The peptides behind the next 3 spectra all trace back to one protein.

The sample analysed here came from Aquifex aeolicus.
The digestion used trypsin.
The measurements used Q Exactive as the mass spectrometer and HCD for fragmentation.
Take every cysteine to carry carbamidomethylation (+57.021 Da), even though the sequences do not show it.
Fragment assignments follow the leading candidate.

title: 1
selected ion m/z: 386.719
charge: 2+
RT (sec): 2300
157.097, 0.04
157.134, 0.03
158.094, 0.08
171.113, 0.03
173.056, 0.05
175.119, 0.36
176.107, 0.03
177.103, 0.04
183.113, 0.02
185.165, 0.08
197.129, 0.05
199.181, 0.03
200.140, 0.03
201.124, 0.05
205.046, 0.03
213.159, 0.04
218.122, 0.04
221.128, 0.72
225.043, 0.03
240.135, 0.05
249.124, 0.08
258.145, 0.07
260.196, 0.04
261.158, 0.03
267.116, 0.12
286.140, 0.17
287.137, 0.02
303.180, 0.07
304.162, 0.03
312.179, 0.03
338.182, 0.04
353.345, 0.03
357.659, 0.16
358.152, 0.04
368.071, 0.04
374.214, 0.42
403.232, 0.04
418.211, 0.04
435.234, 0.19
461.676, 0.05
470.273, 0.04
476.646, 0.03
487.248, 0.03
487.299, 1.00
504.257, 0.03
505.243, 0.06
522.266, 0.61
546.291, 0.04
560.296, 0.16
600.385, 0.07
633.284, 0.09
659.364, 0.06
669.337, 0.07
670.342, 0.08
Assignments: 175.119 [y1+ +R], 303.180 [y2+ +Q], 374.214 [y3+ +A], 487.299 [y4+ +L], 600.385 [y5+ +I], 173.056 [b2+ +DG], 286.140 [b3+ +I], 158.094 [y1-NH3+], 470.273 [y4-NH3+], 258.145 [a3+]
Proposed peptide: DGILAQR
ID confidence: high, 99%

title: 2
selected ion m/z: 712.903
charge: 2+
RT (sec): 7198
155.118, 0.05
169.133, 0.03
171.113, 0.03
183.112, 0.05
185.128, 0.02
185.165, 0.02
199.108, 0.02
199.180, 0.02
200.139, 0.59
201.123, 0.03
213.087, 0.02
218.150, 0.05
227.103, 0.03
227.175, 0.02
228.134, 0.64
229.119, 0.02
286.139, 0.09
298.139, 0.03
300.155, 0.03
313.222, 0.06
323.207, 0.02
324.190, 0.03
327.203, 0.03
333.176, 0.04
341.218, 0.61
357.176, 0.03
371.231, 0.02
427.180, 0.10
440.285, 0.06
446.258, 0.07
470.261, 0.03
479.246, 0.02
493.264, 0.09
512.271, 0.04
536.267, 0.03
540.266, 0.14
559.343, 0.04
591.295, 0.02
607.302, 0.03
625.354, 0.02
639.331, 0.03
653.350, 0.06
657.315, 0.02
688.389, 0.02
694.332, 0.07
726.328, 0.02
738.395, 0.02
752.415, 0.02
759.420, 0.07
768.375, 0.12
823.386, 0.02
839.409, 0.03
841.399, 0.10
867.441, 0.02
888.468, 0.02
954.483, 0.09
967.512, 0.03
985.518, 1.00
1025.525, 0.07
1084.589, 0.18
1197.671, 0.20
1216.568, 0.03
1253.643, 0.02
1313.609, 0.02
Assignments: 218.150 [y2+ +AK], 333.176 [y3+ +D], 446.258 [y4+ +I], 559.343 [y5+ +I], 688.389 [y6+ +E], 759.420 [y7+ +A], 888.468 [y8+ +E], 985.518 [y9+ +P], 493.264 [y9++], 1084.589 [y10+ +V], 1197.671 [y11+ +L], 228.134 [b2+ +NI], 341.218 [b3+ +L], 440.285 [b4+ +V], 201.123 [y2-NH3+], 967.512 [y9-H2O+], 323.207 [b3-H2O+], 324.190 [b3-NH3+], 200.139 [a2+], 313.222 [a3+], 199.108 [internal-PE-CO], 199.180 [internal-IL-CO], 227.103 [internal-PE], 227.175 [internal-IL], 229.119 [internal-ID], 298.139 [internal-PEA], 300.155 [internal-IDA], 427.180 [internal-PEAE], 540.266 [internal-PEAEI], 653.350 [internal-PEAEII]
Proposed peptide: NILVPEAEIIDAK
ID confidence: high, 99%
Likely interfering peptide: GIDIALFSAGGSTSK [z=2] - 171.113 [b2+], 286.139 [b3+], 470.261 [b5+], 479.246 [y5+], 536.267 [y6+], 607.302 [y7+], 694.332 [y8+], 841.399 [y9+], 954.483 [y10+], 1025.525 [y11+]

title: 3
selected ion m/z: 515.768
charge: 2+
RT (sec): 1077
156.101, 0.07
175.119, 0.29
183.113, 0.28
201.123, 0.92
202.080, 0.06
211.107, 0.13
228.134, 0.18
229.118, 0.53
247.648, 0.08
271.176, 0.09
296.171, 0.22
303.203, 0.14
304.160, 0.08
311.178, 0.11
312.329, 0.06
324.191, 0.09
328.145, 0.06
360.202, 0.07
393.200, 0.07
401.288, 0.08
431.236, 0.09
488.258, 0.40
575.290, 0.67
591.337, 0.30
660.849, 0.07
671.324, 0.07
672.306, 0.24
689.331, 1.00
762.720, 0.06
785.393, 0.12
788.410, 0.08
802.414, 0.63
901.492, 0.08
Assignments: 175.119 [y1+ +R], 360.202 [y3+ +NA], 431.236 [y4+ +A], 488.258 [y5+ +G], 575.290 [y6+ +S], 689.331 [y7+ +N], 802.414 [y8+ +L], 901.492 [y9+ +V], 229.118 [b2+ +EV], 672.306 [y7-NH3+], 393.200 [y8-NH3++], 211.107 [b2-H2O+], 324.191 [b3-H2O+], 201.123 [a2+], 202.080 [internal-NS], 228.134 [internal-LN]
Proposed peptide: EVLNSGANAR
ID confidence: high, 99%

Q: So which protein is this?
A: Dihydroorotase (pyrC, O66990).

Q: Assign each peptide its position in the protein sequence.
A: NILVPEAEIIDAK (37-49), DGILAQR (217-223), EVLNSGANAR (267-276).

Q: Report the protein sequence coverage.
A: A total of 30 of 422 residues (7%).